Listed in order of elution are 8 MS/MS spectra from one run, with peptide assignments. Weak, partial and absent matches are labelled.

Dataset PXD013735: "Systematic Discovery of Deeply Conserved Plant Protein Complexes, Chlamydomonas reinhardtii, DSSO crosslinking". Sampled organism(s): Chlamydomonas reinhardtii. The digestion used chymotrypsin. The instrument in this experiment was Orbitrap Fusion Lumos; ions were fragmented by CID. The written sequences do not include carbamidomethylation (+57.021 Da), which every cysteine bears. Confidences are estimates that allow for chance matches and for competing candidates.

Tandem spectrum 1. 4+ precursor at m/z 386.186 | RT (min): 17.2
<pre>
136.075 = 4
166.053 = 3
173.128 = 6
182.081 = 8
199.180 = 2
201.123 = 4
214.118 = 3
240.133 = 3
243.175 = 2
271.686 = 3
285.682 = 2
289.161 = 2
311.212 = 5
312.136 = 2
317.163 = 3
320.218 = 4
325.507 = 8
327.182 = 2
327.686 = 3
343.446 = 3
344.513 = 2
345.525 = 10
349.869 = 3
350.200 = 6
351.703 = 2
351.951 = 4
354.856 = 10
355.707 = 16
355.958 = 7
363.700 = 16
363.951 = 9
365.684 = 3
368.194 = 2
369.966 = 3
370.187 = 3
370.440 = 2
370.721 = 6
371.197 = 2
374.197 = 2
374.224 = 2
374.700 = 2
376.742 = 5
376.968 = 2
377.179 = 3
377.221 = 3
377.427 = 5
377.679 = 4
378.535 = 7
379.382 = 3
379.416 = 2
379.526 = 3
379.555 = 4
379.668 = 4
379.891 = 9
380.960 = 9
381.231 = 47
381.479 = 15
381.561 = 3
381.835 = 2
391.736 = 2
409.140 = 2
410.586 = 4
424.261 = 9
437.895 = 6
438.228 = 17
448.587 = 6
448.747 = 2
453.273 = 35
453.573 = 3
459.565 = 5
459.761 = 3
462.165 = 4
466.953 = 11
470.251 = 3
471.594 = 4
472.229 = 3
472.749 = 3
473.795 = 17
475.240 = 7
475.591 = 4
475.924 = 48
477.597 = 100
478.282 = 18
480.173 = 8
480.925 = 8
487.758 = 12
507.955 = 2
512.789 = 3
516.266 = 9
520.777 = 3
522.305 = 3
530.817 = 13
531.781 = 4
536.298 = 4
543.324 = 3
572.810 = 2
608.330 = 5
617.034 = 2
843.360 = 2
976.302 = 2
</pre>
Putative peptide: no peptide assigned
Precursor neutral mass: 1540.715 Da

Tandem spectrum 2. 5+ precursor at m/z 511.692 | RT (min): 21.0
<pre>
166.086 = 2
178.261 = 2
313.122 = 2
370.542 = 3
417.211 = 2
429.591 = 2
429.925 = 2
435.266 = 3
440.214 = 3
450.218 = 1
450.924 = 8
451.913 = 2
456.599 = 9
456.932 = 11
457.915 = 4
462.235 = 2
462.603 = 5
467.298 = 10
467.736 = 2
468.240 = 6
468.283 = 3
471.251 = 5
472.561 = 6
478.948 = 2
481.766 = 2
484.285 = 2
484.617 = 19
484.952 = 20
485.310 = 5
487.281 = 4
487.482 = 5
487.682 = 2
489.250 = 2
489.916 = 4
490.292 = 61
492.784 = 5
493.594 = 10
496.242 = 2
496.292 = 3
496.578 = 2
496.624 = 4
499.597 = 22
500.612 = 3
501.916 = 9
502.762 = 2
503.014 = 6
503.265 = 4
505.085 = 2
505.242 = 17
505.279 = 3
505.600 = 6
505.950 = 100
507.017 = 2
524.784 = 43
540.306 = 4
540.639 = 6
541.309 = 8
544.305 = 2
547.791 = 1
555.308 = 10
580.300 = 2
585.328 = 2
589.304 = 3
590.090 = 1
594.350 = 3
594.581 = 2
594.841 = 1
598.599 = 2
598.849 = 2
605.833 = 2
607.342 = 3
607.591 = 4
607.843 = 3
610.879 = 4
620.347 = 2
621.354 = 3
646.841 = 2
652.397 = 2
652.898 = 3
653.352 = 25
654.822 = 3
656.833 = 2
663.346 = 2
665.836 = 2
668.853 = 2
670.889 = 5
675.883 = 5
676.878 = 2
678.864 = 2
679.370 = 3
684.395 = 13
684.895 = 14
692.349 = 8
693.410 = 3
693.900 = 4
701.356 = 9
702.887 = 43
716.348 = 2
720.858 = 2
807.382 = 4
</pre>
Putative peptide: KVKEIKNGRLAM(+15.99)VSVLGFAVQSY via the M+1 peak
Reliability: tentative, 50%
Could also be: none
Precursor neutral mass: 2553.424 Da (M+1 peak)
Fragment assignments:
b4-H2O	467.298
b4-NH3	468.283
b4	485.310
y4	496.242
b11-NH3++	610.879
b12-NH3++	684.395
b12-NH3++ 13C	684.895

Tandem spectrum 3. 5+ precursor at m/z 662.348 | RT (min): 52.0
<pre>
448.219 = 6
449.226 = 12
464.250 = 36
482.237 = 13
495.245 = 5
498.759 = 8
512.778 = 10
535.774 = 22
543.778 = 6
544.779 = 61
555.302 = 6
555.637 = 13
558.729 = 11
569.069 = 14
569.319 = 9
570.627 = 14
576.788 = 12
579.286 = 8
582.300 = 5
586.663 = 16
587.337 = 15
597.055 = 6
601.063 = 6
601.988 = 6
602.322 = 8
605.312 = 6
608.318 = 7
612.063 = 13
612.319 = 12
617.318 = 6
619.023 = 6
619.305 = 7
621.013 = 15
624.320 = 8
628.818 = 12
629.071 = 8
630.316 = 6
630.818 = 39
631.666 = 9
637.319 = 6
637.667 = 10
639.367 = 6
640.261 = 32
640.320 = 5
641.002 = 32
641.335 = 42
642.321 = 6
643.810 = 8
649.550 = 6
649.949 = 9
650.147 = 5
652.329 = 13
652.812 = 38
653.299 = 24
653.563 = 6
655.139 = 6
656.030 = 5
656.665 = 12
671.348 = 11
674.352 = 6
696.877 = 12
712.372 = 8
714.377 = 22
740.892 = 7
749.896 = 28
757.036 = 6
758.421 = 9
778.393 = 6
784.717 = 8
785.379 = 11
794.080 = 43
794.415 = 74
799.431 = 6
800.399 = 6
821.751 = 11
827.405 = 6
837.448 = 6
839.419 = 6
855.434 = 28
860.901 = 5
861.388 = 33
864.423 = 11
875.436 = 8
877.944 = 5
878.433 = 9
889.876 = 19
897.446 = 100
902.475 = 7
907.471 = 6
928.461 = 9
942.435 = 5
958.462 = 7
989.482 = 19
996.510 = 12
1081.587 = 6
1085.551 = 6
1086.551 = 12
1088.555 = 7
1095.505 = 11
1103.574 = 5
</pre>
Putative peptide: GPRGLM(+15.99)PNPKAGTVTTDVAGTVKDFKGGKVEY via the M+1 peak
Reliability: good, 90%
Could also be: none
Theoretical neutral mass: 3305.7078 Da | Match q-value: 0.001 | Organism: Chlamydomonas reinhardtii | Precursor neutral mass: 3306.704 Da (M+1 peak)
Fragment assignments:
y8++	464.250
b17+++	570.627
y17+++	605.312
y6	652.329
b14++	696.877
y13++	714.377
y14-H2O++	740.892
y14++	749.896
b24+++	794.080
b24+++ 13C	794.415
y15++	799.431
b8	839.419
b17++	855.434
y17++	907.471
y21++	1086.551

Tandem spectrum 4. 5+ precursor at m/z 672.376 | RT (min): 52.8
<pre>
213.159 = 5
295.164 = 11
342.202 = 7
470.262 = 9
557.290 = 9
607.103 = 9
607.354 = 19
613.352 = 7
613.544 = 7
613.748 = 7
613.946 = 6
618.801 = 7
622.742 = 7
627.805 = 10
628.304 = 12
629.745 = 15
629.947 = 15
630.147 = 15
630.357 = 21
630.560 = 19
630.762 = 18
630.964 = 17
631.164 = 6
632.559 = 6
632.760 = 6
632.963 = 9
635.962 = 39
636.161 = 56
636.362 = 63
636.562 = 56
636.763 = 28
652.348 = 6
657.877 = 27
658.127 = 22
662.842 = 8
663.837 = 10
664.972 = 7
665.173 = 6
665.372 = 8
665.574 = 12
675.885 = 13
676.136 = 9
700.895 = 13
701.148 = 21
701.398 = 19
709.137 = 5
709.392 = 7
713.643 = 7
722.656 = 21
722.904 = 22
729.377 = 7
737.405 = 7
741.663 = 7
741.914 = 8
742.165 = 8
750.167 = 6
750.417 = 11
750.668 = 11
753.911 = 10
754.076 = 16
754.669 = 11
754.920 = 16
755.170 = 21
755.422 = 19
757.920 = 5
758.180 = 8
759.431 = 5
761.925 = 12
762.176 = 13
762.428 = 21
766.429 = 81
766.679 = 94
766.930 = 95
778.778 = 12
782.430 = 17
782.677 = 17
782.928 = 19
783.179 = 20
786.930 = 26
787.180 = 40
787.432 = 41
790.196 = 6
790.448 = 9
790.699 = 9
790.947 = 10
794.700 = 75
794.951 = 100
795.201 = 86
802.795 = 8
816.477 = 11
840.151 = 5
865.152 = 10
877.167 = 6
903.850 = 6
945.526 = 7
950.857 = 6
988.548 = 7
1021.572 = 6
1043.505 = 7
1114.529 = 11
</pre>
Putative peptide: VLEQSTAPGGGLVVKSSRGNAAKVGIKAGDTIIY via the M+1 peak
Reliability: tentative, 60%
Could also be: none
Precursor neutral mass: 3356.844 Da (M+1 peak)
Fragment assignments:
b2	213.159
y2	295.164
b3	342.202
b4	470.262
b5	557.290
y32^5	629.745
y32^5 13C	629.947
y32^5 13C2	630.147
y14-H2O++	701.398
b7	729.377
b16-NH3++	753.911
b16++	762.428
y16-H2O++	786.930
y16-NH3++	787.432
b32+++	1021.572

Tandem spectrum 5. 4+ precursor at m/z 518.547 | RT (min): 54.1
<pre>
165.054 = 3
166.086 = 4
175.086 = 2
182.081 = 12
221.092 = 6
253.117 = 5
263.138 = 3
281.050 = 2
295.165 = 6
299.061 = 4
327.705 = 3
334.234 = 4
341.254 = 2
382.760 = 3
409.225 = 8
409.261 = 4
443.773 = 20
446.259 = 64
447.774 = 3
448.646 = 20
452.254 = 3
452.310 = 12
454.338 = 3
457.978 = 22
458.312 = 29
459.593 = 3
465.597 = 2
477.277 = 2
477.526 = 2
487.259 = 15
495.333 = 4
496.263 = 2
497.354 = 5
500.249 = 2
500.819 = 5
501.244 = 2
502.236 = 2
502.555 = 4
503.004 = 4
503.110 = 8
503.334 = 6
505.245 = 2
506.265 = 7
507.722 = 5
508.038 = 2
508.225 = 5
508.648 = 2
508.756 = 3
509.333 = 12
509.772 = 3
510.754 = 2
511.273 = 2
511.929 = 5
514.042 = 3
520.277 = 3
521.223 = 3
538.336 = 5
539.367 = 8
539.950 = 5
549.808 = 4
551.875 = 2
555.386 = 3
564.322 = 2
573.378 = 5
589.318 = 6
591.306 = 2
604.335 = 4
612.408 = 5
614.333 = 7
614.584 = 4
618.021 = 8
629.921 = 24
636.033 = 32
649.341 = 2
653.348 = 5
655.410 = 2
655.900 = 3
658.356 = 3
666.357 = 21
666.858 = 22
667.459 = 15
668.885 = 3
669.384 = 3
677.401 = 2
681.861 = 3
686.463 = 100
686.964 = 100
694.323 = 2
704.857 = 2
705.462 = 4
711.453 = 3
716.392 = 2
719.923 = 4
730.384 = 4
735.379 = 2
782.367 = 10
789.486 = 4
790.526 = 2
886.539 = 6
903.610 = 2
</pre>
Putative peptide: KILVTGPGQGRESAIREIF
Reliability: good, 90%
Could also be: none
Theoretical neutral mass: 2070.1586 Da | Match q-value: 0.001 | Organism: Chlamydomonas reinhardtii | Precursor neutral mass: 2070.159 Da
Fragment assignments:
y1	166.086
b9++	447.774
b4	454.338
b14+++	465.597
y13+++	487.259
y14+++	506.265
precursor-H2O++++	514.042
y15+++	539.950
b5	555.386
y10++	589.318
b6	612.408
b18+++	636.033
y11++	653.348
y5	677.401
y12++	681.861
y13++	730.384

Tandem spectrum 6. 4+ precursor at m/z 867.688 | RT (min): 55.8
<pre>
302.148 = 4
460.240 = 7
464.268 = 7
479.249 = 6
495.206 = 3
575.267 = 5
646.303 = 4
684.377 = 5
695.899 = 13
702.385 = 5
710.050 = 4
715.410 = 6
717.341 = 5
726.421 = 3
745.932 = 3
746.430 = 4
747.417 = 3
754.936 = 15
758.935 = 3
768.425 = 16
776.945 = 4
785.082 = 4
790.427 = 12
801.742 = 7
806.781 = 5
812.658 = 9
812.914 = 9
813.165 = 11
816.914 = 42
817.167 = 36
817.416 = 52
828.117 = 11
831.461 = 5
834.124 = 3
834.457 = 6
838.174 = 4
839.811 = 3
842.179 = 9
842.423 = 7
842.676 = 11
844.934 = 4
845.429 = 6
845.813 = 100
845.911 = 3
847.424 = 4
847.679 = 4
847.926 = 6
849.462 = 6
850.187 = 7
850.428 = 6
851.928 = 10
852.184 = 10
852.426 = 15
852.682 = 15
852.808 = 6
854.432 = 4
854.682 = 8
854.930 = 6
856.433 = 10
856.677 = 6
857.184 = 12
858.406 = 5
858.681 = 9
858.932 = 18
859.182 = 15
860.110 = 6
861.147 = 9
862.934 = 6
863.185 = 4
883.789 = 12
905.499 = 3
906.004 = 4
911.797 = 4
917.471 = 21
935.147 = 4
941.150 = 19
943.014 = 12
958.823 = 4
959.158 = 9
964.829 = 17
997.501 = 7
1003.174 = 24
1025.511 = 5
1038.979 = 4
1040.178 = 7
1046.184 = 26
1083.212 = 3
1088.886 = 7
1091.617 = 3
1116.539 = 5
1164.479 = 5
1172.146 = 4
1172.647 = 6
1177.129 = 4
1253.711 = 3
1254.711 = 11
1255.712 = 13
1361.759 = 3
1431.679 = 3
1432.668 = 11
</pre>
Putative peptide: TTKEDAATACDKLNNSQIDGRTISVRLDRFA via the M+1 peak
Reliability: good, 90%
Could also be: none
Theoretical neutral mass: 3465.7270 Da | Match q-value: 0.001 | Organism: Chlamydomonas reinhardtii | Precursor neutral mass: 3466.723 Da (M+1 peak)
Fragment assignments:
b4	460.240
y12+++	464.268
b5	575.267
b6	646.303
y12++	695.899
b7	717.341
y20+++	768.425
y29++++	816.914
y29++++ 13C	817.167
y29++++ 13C2	817.416
y30++++	842.179
y30++++ 13C	842.423
y30++++ 13C2	842.676
y22+++	860.110
precursor-H2O++++	862.934
precursor-NH3++++	863.185
y23+++	883.789
y24+++	917.471
y25+++	941.150
y26+++	964.829
y27+++	1003.174
b28+++	1025.511
b19++	1038.979
y28+++	1046.184
y29+++	1088.886
b11	1164.479

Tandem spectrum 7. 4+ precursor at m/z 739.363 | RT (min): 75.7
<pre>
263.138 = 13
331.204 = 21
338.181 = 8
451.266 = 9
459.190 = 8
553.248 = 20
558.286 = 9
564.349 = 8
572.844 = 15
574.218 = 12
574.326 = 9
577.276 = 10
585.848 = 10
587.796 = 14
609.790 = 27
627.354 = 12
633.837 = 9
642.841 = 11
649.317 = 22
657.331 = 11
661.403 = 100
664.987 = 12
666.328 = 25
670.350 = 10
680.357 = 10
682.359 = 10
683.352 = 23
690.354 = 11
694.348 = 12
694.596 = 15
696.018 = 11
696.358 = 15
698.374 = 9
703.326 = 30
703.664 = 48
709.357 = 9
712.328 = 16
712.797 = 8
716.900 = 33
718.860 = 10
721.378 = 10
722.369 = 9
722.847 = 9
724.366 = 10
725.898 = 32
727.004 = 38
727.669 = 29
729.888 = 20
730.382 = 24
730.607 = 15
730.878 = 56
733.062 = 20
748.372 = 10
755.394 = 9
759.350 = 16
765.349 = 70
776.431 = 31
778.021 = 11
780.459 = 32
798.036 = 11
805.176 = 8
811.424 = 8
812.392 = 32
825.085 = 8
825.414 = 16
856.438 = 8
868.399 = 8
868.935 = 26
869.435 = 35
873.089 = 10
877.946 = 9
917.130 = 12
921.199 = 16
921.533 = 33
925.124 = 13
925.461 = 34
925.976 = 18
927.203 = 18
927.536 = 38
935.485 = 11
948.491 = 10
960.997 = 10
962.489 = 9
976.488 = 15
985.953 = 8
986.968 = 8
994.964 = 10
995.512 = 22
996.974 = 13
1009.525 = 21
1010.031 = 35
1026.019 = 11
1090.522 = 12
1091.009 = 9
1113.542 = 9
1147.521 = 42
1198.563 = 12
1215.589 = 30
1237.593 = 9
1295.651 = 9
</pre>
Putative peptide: QYGREEAAEALIEQM(+15.99)TRDADPIIRY
Reliability: firm, 99%
Could also be: none
Theoretical neutral mass: 2953.4240 Da | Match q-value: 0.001 | Organism: Chlamydomonas reinhardtii | Precursor neutral mass: 2953.423 Da
Fragment assignments:
y5++	331.204
y2	338.181
y3	451.266
b10++	553.248
y4	564.349
b11++	609.790
b12-H2O++	657.331
y5	661.403
b17+++	664.987
b12++	666.328
b18+++	703.326
b18+++ 13C	703.664
b19+++	727.004
b20+++	765.349
y6	776.431
y13++	812.392
b15++	868.399
y14++	868.935
y22+++	869.435
b23+++	873.089
b24+++	925.124
b24+++ 13C	925.461
y16++	960.997
y8	962.489
b17++	996.974
b20++	1147.521

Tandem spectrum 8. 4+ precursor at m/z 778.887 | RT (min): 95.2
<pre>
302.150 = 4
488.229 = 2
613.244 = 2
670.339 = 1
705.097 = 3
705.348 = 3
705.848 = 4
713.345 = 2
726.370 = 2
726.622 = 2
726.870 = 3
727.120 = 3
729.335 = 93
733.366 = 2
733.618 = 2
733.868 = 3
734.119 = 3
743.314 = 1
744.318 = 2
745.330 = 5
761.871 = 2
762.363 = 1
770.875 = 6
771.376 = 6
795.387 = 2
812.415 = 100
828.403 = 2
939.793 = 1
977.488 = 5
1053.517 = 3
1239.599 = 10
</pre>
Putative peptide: no reliable match
Precursor neutral mass: 3111.519 Da